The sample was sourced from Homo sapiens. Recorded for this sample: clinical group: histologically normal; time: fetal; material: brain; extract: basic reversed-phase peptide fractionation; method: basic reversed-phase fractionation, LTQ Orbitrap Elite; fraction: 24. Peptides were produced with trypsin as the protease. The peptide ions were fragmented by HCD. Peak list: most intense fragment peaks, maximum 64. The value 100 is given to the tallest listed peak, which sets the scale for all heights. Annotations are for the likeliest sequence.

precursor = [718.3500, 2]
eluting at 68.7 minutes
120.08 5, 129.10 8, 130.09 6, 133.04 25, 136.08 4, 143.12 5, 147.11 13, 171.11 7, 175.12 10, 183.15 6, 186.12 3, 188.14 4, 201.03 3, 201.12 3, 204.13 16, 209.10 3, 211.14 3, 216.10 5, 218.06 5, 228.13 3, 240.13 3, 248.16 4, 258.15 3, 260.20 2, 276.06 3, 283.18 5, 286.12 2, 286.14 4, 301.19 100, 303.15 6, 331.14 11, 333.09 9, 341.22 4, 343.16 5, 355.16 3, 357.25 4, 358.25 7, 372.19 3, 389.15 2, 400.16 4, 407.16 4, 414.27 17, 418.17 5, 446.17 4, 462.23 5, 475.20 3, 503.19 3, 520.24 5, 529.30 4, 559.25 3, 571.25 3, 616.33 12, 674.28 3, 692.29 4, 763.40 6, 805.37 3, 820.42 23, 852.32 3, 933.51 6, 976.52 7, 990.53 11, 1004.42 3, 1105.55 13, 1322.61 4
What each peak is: imm F = 120.08, y1-18 = 129.10, y1-17 = 130.09, imm C(cam) = 133.04, a2 = 143.12, y1 = 147.11, b2 = 171.11, LP-28 internal = 183.15, y2-18 = 186.12, y2 = 204.13, LP internal = 211.14, GC(+57.02) internal = 218.06, GLG internal = 228.13, C(+57.02)N(+0.98) internal = 276.06, y3-18 = 283.18, N(+0.98)GL internal = 286.14, y3 = 301.19, a3 = 303.15, b3 = 331.14, GC(+57.02)N(+0.98) internal = 333.09, N(+0.98)GLG internal = 343.16, GFSD internal = 407.16, y4 = 414.27, a4 = 418.17, b4 = 446.17, a5 = 475.20, b5 = 503.19, y5 = 529.30, y6 = 616.33, y7 = 763.40, y8 = 820.42, y9 = 933.51, y10 = 990.53, b10-18 = 1004.42, y11 = 1105.55, y13 = 1322.61
Proposed peptide: LGC(+57.02)N(+0.98)GLGFSDLPGK (firm)
Chemical formula: C62H98N16O21S; Monoisotopic mass: 1434.6813 Da; Source protein: cGMP-dependent 3',5'-cyclic phosphodiesterase (PDE2A, O00408); Neutral mass: 1434.685 Da; Order not fixed by the main ion series: none